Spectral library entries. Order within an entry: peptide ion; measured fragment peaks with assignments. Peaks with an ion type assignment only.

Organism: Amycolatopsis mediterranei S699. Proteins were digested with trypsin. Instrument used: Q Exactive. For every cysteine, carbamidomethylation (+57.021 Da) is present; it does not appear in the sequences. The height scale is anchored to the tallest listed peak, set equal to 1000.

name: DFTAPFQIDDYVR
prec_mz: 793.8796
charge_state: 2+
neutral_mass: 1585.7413
peak_list:
  - [120.081, 67, "Imm-F"]
  - [136.075, 19, "Imm-Y"]
  - [141.102, 14, "int AP-CO"]
  - [169.097, 18, "int AP"]
  - [175.119, 105, "y1"]
  - [217.134, 132, "int PF-CO"]
  - [235.107, 365, "a2"]
  - [245.128, 91, "int PF"]
  - [263.103, 236, "b2"]
  - [274.188, 13, "y2"]
  - [276.134, 14, "int FQ"]
  - [346.139, 545, "b3-H2O"]
  - [364.149, 203, "b3"]
  - [373.188, 109, "int PFQ"]
  - [417.176, 164, "b4-H2O"]
  - [437.251, 120, "y3"]
  - [486.272, 16, "int PFQI"]
  - [552.277, 133, "y4"]
  - [568.273, 15, "y9-NH3++"]
  - [576.786, 186, "y9++"]
  - [601.296, 12, "int PFQID"]
  - [612.303, 42, "y10++"]
  - [667.304, 117, "y5"]
  - [780.388, 189, "y6"]
  - [890.434, 16, "y7-H2O"]
  - [891.425, 60, "y7-NH3"]
  - [908.445, 203, "y7"]
  - [1055.516, 152, "y8"]
  - [1152.568, 1000, "y9"]
  - [1223.603, 112, "y10"]
  - [1324.646, 63, "y11"]
Probability correct: 99%

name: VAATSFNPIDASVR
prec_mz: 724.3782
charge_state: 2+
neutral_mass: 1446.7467
peak_list:
  - [143.118, 166, "a2"]
  - [171.112, 512, "b2"]
  - [175.118, 164, "y1"]
  - [432.256, 198, "y4"]
  - [757.417, 1000, "y7"]
  - [871.458, 430, "y8"]
  - [1018.533, 211, "y9"]
  - [1105.543, 226, "y10"]
Probability correct: 99%

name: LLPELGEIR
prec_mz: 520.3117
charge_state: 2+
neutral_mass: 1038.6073
peak_list:
  - [84.045, 29, "Imm-E-H2O"]
  - [86.097, 1000, "Imm-L/I"]
  - [175.119, 136, "y1"]
  - [199.107, 288, "int PE-CO"]
  - [199.180, 495, "a2"]
  - [227.103, 378, "int PE"]
  - [227.175, 128, "b2"]
  - [288.202, 214, "y2"]
  - [340.184, 47, "int LPE"]
  - [398.220, 40, "y7-H2O++"]
  - [407.227, 880, "y7++"]
  - [474.265, 249, "y4"]
  - [587.350, 641, "y5"]
  - [716.393, 410, "y6"]
  - [813.445, 815, "y7"]
Probability correct: 99%

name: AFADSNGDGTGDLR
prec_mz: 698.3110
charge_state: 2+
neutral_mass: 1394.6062
peak_list:
  - [120.081, 609, "Imm-F"]
  - [175.119, 193, "y1"]
  - [187.072, 51, "int AD"]
  - [191.117, 1000, "a2"]
  - [219.112, 768, "b2"]
  - [288.201, 600, "y2"]
  - [290.149, 68, "b3"]
  - [334.137, 101, "int FAD"]
  - [460.250, 122, "y4"]
  - [561.297, 111, "y5"]
  - [618.320, 639, "y6"]
  - [733.341, 156, "y7"]
  - [790.367, 451, "y8"]
  - [904.407, 284, "y9"]
  - [991.448, 499, "y10"]
  - [1106.469, 356, "y11"]
  - [1160.477, 42, "y12-NH3"]
  - [1177.501, 424, "y12"]
Probability correct: 99%